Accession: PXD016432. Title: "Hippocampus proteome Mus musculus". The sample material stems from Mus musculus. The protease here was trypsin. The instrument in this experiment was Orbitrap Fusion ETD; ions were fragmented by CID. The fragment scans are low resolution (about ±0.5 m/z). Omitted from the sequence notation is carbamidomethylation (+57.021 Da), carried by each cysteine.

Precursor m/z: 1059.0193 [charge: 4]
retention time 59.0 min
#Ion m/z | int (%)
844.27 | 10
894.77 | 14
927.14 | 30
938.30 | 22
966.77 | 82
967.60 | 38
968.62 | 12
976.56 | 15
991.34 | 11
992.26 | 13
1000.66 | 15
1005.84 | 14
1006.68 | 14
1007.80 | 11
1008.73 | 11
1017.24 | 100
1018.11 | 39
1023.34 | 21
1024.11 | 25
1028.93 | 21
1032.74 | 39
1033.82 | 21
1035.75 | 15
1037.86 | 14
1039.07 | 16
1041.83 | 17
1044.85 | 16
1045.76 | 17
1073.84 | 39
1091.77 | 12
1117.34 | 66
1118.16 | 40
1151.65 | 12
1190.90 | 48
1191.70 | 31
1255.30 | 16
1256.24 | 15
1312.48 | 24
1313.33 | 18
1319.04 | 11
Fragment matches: 966.77 y18++, 976.56 b8, 1017.24 y19++, 1073.84 y20++, 1117.34 y21++, 1151.65 b20++, 1190.90 y22++
Likeliest peptide: MFILDKVEGDTCSLN[Deamidated]EFSITGSTYAPIGEVQKDDKPVK - possible, 40%; else MFILDKVEGDTCSLNEFSITGSTYAPIGEVQ[Deamidated]KDDKPVK - unlikely, 25%; else another sequence or form - unlikely, 35%
Neutral mass: 4232.048 Da